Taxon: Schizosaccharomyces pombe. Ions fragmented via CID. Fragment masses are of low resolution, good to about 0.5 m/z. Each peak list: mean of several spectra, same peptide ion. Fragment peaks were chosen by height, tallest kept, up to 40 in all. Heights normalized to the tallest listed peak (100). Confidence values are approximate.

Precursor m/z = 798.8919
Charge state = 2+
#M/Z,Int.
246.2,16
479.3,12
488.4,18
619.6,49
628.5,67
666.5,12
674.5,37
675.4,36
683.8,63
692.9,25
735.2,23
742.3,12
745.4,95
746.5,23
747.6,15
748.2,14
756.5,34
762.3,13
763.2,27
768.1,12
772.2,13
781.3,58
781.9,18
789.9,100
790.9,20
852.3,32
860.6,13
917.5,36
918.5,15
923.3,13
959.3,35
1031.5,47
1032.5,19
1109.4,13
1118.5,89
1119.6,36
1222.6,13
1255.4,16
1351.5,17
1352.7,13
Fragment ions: 246.2 = y2, 488.4 = y4, 674.5 = y5, 745.4 = y6, 860.6 = y7, 917.5 = y8, 1031.5 = y9, 1118.5 = y10, 1255.4 = y11, 628.5 = y11 2+, 692.9 = y12 2+, 742.3 = y13 2+, 479.3 = b4, 852.3 = b8, 923.3 = b9, 1109.4 = b10, 1222.6 = b11, 1351.5 = b12, 789.9 = parent-H2O 2+, 746.5 = y6 13C, 918.5 = y8 13C, 1032.5 = y9 13C, 1119.6 = y10 13C, 1352.7 = b12 13C
Best candidate: IVEHSNGDAWLEAR
Posterior probability: 99%
Other contenders: none close
Share of listed intensity explained: 64% | Source protein: Iron-sulfur cluster biogenesis chaperone, mitochondrial (ssc1, P22774) | Protein's organism: Schizosaccharomyces pombe | Order not fixed by the main ion series: A13-R14